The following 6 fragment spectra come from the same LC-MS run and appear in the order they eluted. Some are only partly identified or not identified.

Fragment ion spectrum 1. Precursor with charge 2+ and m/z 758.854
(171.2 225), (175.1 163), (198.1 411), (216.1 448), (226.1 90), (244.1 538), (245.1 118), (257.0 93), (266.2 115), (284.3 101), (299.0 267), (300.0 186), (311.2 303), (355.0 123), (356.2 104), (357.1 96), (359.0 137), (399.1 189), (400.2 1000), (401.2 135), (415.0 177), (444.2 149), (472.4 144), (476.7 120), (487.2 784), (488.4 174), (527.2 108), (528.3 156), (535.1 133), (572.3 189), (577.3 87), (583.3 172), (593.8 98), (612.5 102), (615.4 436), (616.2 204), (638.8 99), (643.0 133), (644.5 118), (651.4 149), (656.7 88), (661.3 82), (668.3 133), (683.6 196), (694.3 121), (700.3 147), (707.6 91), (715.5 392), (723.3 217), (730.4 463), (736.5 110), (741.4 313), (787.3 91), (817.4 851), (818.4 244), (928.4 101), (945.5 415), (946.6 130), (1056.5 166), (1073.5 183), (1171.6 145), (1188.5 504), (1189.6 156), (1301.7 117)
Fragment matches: 175.1 = y1, 198.1 = b2-H2O, 216.1 = b2, 311.2 = b3-H2O, 400.2 = y3, 401.2 = y3 isotope, 444.2 = b4, 487.2 = y4, 488.4 = y4 isotope, 572.3 = b5, 615.4 = y6, 651.4 = y12++, 700.3 = b6, 730.4 = y7, 787.3 = b7, 817.4 = y8, 818.4 = y8 isotope, 928.4 = y9-NH3, 945.5 = y9, 946.6 = y9 isotope, 1056.5 = y10-NH3, 1073.5 = y10, 1171.6 = y11-NH3, 1188.5 = y11, 1189.6 = y11 isotope, 1301.7 = y12
Peptide: [Carbamidomethyl]-ASLDQQSDGASPQR - low

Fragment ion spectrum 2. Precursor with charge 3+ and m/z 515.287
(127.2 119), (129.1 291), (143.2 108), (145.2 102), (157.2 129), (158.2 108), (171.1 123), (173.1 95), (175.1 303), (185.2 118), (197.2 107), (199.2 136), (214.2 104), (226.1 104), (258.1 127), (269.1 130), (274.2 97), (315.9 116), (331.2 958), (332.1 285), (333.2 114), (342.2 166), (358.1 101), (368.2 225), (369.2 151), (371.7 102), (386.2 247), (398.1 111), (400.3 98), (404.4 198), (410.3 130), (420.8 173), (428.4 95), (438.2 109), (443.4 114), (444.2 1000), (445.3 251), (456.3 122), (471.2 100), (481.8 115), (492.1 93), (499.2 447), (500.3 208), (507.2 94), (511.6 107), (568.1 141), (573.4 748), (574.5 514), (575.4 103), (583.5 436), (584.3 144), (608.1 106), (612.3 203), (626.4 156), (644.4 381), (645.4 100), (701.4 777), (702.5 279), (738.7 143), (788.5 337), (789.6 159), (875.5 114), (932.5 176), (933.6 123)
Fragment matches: 175.1 = y1, 269.1 = b2-H2O, 274.2 = y2, 331.2 = y3, 368.2 = b3-H2O, 386.2 = b3, 438.2 = y9++, 444.2 = y4, 445.3 = y4 isotope, 499.2 = b4, 573.4 = y5, 626.4 = y6-H2O, 644.4 = y6, 645.4 = y6 isotope, 701.4 = y7, 702.5 = y7 isotope, 788.5 = y8, 789.6 = y8 isotope, 875.5 = y9, 932.5 = y10, 933.6 = y10 isotope
Peptide: DK[Carbamyl]VIIGSSGAELGVR - low; else [Carbamyl]-DKVIIGSSGAELGVR - low
The fragments leave the site open.

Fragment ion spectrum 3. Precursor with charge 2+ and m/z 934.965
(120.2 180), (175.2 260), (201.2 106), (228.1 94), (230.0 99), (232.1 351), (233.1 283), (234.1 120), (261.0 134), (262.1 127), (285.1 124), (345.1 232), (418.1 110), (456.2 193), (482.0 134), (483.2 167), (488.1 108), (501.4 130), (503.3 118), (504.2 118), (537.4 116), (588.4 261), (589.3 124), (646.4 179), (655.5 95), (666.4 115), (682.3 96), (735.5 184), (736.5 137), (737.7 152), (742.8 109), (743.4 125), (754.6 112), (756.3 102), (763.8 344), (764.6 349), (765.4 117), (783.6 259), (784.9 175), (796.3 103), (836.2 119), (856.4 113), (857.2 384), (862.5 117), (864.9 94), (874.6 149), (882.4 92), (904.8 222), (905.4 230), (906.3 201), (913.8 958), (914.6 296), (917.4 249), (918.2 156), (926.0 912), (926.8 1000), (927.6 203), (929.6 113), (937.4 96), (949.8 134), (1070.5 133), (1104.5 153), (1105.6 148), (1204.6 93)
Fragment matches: 175.2 = y1, 232.1 = y2, 261.0 = b2, 345.1 = y3, 504.2 = b4-H2O, 646.4 = y6, 666.4 = b6, 856.4 = y8-H2O, 862.5 = b8-H2O, 874.6 = y8, 926.0 = parent-H2O++, 926.8 = parent-NH3++, 1104.5 = y10
Peptide: FITC[Carbamidomethyl]GSVDDGK[Carbamyl]STLIGR - fairly high
Stretches of unproven order: F1-I2, T3-S6, G10-K11, S12-L14

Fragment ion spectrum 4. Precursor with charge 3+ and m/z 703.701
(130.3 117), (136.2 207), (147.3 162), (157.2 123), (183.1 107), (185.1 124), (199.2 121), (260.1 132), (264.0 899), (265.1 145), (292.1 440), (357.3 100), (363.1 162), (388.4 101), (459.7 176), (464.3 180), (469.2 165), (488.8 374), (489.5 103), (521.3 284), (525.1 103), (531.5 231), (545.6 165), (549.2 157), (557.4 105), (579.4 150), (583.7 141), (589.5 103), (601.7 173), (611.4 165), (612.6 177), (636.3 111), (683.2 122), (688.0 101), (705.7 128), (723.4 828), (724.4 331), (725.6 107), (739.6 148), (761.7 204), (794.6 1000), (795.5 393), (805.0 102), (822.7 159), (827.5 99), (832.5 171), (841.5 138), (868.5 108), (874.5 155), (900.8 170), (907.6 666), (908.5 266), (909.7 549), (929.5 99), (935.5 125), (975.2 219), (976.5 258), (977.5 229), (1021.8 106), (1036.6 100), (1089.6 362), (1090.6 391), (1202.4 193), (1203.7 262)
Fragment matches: 136.2 = immonium Y, 147.3 = y1, 260.1 = y2, 264.0 = a2, 292.1 = b2, 357.3 = y3-NH3, 363.1 = b3, 464.3 = b4, 488.8 = b9++, 521.3 = b5 or y4, 545.6 = b10++, 636.3 = y5, 723.4 = y6, 724.4 = y6 isotope, 794.6 = y7, 795.5 = y7 isotope, 868.5 = b16++, 907.6 = y8, 908.5 = y8 isotope, 909.7 = y17++, 976.5 = b9, 1089.6 = b10
Peptide: [Carbamidomethyl]-AYATGPDKDLLLASDFNIK - medium

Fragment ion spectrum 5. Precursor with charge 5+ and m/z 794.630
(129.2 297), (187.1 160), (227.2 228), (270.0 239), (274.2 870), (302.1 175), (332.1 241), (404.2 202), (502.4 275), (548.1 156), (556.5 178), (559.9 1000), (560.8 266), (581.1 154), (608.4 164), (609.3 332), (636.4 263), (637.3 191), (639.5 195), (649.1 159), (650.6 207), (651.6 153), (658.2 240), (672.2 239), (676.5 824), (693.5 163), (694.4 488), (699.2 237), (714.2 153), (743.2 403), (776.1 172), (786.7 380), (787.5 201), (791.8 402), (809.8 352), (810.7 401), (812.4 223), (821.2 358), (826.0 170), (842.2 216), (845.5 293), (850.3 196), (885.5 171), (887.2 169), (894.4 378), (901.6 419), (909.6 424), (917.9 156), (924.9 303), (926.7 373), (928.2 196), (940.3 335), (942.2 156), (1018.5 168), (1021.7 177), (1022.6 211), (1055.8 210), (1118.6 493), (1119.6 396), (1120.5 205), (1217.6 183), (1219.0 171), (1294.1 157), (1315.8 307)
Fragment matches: no assignments
Peptide: no confident match

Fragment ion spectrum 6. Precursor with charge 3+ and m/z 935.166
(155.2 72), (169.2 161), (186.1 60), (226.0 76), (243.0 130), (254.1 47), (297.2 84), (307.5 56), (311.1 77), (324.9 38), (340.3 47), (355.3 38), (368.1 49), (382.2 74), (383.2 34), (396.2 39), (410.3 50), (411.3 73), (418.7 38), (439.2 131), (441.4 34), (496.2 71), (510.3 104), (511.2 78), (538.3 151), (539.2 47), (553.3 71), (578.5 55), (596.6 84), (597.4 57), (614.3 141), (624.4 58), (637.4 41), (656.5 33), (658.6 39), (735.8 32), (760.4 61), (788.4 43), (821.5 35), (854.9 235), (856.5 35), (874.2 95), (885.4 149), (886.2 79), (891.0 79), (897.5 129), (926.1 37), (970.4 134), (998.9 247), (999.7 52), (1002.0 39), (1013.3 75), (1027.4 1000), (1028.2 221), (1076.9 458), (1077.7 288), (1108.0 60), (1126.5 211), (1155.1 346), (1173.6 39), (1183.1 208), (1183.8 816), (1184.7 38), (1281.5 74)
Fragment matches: 186.1 = b2, 243.0 = b3, 340.3 = b4, 439.2 = b5, 496.2 = b6, 553.3 = b7, 614.3 = y5, 854.9 = y29+++, 856.5 = y18++, 885.4 = y8, 886.2 = y8 isotope, 897.5 = y31+++, 970.4 = y21++, 998.9 = y22++, 1027.4 = y23++, 1076.9 = y24++, 1126.5 = y25++, 1183.1 = y27++
Peptide: [Carbamyl]-AAGPVGGVVGGAVGAATGTVGGVLGVDPDARR - low

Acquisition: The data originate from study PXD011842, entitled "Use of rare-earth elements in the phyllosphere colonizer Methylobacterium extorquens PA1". The sample was obtained from Methylorubrum extorquens PA1. Sample details: strain: PA1; material: bacterial cells. Digested with trypsin. How were the spectra acquired? On Orbitrap Fusion, using HCD. Low-resolution MS/MS; allow 0.5 m/z on fragment masses.